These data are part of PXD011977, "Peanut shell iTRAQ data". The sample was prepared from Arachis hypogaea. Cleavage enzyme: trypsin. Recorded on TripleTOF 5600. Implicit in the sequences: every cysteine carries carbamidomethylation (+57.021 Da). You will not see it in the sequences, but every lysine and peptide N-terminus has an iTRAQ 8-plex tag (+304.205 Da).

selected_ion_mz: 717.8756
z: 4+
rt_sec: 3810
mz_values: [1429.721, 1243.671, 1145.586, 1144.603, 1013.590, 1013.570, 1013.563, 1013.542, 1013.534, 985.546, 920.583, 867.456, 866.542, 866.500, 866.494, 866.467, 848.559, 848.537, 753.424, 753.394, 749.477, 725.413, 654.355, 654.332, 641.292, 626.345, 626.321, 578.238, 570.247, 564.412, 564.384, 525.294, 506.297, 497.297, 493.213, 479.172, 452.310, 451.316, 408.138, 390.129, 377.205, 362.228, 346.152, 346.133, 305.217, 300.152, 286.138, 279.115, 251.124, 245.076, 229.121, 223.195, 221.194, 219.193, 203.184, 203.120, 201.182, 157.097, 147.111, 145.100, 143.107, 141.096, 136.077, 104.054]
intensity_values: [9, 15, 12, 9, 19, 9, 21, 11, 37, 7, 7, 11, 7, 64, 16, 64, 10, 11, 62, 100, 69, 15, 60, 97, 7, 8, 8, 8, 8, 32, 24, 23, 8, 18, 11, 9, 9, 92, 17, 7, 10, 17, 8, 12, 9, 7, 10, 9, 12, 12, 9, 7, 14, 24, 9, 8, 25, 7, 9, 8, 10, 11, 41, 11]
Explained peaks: 451.316: y(1) +K; 564.412: y(2) +L; 749.477: y(4) +GQ; 848.559: y(5) +V; 362.228: b(1) +G; 525.294: b(2) +Y; 654.332: b(3) +E; 753.394: b(4) +V; 866.494: b(5) +L; 1013.563: b(6) +F; 1144.603: b(7) +M; 1243.671: b(8) +V; 1429.721: b(10) +DA; 497.297: a(2); 626.345: a(3); 725.413: a(4); 157.097: internal-VG; 245.076: internal-DE; 279.115: internal-FM; 286.138: internal-VDA; 300.152: internal-DAI; 390.129: internal-DEY-H2O; 408.138: internal-DEY; 479.172: internal-DEYA; 104.054: imm(M); 136.077: imm(Y)
Best match: GYEVLFMVDAIDEYAVGQLK
Assignment confidence: 99%
Theoretical neutral mass: 2867.5240 Da
Mass error: -17.7 ppm
Backbone bonds with an ion: 13 of 19
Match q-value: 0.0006